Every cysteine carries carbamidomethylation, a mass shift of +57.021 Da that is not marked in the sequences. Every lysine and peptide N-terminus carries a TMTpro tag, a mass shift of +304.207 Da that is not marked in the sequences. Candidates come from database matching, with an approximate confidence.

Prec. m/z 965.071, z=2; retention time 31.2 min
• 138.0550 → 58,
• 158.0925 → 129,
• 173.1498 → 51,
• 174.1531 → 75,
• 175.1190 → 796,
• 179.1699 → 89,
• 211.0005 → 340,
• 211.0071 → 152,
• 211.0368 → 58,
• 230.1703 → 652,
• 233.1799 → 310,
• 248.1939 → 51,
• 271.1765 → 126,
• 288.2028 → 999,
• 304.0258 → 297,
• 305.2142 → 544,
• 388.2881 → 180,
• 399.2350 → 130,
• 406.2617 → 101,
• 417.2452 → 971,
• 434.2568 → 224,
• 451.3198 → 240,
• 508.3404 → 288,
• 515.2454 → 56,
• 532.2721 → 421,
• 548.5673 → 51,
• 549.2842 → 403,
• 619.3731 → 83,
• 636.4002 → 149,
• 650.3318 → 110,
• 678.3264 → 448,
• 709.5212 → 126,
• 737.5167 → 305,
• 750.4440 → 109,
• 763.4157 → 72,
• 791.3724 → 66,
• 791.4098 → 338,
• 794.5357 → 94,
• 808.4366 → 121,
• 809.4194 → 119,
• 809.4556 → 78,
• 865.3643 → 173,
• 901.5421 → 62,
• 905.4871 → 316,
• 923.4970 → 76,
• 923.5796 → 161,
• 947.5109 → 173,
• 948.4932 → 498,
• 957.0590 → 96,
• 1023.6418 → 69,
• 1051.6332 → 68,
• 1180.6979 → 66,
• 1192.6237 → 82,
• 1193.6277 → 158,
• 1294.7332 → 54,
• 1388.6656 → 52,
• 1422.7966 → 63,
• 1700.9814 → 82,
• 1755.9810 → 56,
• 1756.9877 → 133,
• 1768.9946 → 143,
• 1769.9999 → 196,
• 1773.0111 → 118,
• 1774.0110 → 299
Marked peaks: 451.32 [y1+ +K]; 508.34 [y2+ +G]; 636.40 [y3+ +Q]; 750.44 [y4+ +N]; 1192.62 [y9+]; 737.52 [b1+ +K]; 794.54 [b2+ +G]; 923.58 [b3+ +E]; 1051.63 [b5+ +GA]; 619.37 [y3-NH3+]; 709.52 [a1+]; 1023.64 [a5+]; 305.21 [whole tag]
Potential peptides: {"KGEGAQNQGK": "highly likely"}
Modifications: only the fixed ones
Chemical formula: C64[13C]21H144N18[15N]6O25
Calculated mass: 1928.1261 Da
Matched intensity: 18%
Bond coverage: 8 of 9
Protein match: Ribosome-binding protein 1 (Rrbp1, F1M853)

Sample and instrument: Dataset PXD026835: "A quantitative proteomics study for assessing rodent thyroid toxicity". Organism of origin: Rattus norvegicus. Sample details: strain: Wistar (RjHan:WI), male; material: liver; fraction: 2. The proteins had been digested by trypsin. Instrument used: Q Exactive HF. Fragmentation used: HCD.